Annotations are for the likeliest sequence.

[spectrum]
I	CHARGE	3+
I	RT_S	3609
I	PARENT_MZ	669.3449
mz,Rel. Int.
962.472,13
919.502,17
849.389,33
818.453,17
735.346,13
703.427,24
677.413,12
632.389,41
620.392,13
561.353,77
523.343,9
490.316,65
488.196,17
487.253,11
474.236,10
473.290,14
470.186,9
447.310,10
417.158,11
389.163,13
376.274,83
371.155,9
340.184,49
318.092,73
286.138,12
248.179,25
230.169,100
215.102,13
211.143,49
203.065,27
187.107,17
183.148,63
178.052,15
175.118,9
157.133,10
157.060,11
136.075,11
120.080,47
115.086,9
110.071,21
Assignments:
ion	m/z
Imm-F	120.080
int LP-CO	183.148
int DV-CO	187.107
b(2)	203.065
int LP	211.143
int DV	215.102
cleaved tag	230.169
int DVA	286.138
b(3)	318.092
int PLE	340.184
y(1)	376.274
a(4)	389.163
b(4)	417.158
b(5)-H2O	470.186
y(2)-NH3	473.290
int PLEF	487.253
b(5)	488.196
y(2)	490.316
y(3)	561.353
y(4)	632.389
y(5)	703.427
y(6)	818.453
y(7)	919.502
Candidates, best first:
1. SDDVALPLEFTDAAANK[TMT6plex] | 0.99
Modifications: a TMT 6/10/11-plex tag on K17 | Formula: C85[13C]4H141N20[15N]O31 | Calculated mass: 2005.0207 Da | Mass error: -3.9 ppm | Explained intensity: 78% | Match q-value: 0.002 | Order not shown by the fragments: S1-D2, L6-F10

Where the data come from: Protease for the digest: trypsin.